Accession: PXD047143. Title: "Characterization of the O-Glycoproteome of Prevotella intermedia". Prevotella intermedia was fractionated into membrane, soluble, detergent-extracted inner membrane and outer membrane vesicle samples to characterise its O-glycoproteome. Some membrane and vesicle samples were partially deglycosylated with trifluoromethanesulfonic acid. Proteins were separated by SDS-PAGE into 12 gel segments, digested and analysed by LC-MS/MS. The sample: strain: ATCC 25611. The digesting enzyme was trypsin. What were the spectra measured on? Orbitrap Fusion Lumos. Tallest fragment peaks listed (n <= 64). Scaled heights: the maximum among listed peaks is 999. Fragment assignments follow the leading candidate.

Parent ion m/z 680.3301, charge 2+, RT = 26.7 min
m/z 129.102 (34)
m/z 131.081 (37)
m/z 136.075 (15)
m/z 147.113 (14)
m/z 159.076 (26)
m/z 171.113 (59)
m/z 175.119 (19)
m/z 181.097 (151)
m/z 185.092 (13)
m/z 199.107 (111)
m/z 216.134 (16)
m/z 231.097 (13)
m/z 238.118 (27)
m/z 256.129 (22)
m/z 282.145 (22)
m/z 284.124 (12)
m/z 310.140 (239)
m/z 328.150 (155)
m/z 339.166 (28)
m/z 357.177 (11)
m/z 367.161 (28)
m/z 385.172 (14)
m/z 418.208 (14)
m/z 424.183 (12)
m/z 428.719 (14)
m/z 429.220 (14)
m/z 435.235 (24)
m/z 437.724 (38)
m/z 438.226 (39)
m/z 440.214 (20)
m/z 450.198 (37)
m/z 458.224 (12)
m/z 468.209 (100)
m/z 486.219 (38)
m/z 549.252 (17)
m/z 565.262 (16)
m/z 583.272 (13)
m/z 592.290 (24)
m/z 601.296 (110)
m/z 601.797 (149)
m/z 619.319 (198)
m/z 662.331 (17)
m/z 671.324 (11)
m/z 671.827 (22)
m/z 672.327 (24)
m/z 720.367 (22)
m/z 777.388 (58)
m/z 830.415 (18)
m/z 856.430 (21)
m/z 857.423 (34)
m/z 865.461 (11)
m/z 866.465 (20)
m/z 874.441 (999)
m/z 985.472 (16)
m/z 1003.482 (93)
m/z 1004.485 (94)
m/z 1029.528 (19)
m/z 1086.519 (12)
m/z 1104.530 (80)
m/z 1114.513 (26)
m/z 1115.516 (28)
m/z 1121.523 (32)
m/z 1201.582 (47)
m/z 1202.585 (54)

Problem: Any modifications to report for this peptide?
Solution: No, none.

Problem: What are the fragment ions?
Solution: 874.441 -> y8 | 310.140 -> int(PTE-H2O) | 619.319 -> y5 | 328.150 -> int(PTE) | 181.097 -> int(TP-H2O) | 601.797 -> y11^2 iso1 | 199.107 -> int(TP) | 601.296 -> y11^2 | 468.209 -> b5-H2O | 1004.485 -> y9 iso1 | 1003.482 -> y9 | 1104.530 -> y10 | 171.113 -> int(TP-CO) | 777.388 -> y7 | 1202.585 -> y11 iso1 | 1201.582 -> y11 | 438.226 -> y8^2 iso1 | 437.724 -> y8^2 | 486.219 -> b5 | 131.081 -> a2 | 339.166 -> b4-H2O | 238.118 -> b3-H2O | 159.076 -> b2 | 435.235 -> y3 | 592.290 -> y11-H2O^2 | 256.129 -> b3 | 282.145 -> int(PSP) | 720.367 -> y6 | 856.430 -> y8-H2O | 440.214 -> int(PGTPS) | 175.119 -> y1 | 985.472 -> y9-H2O | 565.262 -> b6-H2O | 136.075 -> imm Y | 429.220 -> y8-H2O^2 iso1 | 428.719 -> y8-H2O^2 | 418.208 -> y3-NH3 | 385.172 -> int(TEPG) | 583.272 -> b6 | 185.092 -> int(PS) | 231.097 -> int(TE) | 1086.519 -> y10-H2O | 284.124 -> int(EPG) | 458.224 -> a5 | 357.177 -> b4 | 671.324 -> precursor-H2O^2

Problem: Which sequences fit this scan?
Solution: GTPTEPGTPSPYR (0.99)